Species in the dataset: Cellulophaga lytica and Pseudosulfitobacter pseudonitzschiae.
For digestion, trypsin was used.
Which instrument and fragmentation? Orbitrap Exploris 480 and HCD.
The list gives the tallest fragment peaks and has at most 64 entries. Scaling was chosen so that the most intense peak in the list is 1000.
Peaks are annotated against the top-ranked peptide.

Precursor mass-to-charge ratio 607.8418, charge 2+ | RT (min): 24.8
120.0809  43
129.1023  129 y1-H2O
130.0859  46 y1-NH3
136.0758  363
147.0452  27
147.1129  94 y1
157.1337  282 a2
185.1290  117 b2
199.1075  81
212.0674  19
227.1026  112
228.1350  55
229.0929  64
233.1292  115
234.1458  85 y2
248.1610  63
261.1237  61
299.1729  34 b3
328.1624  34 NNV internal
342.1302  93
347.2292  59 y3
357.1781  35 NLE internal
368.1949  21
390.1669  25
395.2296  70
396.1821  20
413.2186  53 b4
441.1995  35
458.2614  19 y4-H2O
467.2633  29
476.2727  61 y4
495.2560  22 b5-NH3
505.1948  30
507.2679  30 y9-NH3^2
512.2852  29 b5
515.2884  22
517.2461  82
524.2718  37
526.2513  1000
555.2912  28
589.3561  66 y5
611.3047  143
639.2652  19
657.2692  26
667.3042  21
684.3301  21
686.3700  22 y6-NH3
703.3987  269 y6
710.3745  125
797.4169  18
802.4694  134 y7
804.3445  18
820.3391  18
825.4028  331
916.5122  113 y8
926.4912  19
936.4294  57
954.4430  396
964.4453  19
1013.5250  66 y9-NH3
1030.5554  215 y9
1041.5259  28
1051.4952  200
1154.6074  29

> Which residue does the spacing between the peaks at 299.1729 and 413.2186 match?
Measured gap 114.0457 versus residue mass 114.0429: a match to asparagine (N).

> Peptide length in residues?
It contains 11 residues.

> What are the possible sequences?
1) ALNNVNLEISK	99%
Further peaks fit a co-eluting peptide: YPEDVSEFTK, 2+, precursor 607.78. Ions: 248.1610 is y2 | 261.1237 is b2 | 390.1669 is b3 | 395.2296 is y3 | 505.1948 is b4 | 524.2718 is y4 | 611.3047 is y5 | 710.3745 is y6 | 820.3391 is b7 | 825.4028 is y7 | 954.4430 is y8 | 1051.4952 is y9